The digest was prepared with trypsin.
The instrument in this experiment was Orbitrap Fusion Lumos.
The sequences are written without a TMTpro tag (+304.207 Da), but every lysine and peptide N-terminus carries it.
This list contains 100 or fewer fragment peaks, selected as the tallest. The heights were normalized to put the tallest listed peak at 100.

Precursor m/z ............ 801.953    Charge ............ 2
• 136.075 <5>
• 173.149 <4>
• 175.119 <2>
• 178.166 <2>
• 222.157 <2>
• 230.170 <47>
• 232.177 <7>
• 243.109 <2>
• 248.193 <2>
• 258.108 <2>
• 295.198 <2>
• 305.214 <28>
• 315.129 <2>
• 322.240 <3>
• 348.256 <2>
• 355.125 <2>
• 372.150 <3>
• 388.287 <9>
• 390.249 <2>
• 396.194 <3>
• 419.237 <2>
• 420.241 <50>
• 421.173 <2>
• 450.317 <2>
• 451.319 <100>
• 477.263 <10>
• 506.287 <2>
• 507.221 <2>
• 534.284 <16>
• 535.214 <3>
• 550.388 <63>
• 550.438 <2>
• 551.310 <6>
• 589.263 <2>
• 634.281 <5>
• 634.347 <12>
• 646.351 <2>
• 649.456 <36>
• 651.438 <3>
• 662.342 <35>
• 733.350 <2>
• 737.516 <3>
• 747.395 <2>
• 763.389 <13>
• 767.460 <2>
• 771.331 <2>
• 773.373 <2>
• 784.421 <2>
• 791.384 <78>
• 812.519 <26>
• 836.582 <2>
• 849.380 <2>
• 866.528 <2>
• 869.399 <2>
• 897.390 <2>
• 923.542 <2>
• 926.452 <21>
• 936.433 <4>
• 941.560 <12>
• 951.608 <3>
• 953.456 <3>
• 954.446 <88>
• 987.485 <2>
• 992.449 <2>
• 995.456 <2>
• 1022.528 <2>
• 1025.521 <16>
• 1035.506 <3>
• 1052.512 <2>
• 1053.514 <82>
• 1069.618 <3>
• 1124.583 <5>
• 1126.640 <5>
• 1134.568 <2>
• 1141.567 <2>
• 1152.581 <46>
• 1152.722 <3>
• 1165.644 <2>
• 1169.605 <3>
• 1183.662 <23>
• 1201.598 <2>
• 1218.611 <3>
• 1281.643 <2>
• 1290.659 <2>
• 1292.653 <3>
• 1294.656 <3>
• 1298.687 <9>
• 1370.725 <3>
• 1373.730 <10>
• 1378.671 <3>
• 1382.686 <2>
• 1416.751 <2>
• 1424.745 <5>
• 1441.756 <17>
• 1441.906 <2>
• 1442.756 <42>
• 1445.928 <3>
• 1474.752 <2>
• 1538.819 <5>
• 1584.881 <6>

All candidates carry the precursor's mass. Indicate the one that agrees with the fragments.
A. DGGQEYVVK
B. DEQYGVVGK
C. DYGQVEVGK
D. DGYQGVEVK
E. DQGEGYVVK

The peptide is DGGQEYVVK (A). The b and y ions that match come to 16 for A, 4 for B, 4 for C, 8 for D and 10 for E.

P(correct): 0.99
Peak identities: 451.319: y1, 550.388: y2, 649.456: y3, 812.519: y4, 941.560: y5, 1069.618: y6, 1126.640: y7, 1183.662: y8, 420.241: b1, 477.263: b2, 534.284: b3, 662.342: b4, 791.384: b5, 954.446: b6, 1053.514: b7, 1152.581: b8, 1165.644: y8-H2O, 773.373: b5-H2O, 936.433: b6-H2O, 1035.506: b7-H2O, 1134.568: b8-H2O, 506.287: a3, 634.347: a4, 763.389: a5, 926.452: a6, 1025.521: a7, 1124.583: a8, 243.109: internal GGQ, 258.108: internal QE, 315.129: internal GQE, 372.150: internal GGQE, 421.173: internal QEY, 136.075: imm. Y, 305.214: tag ion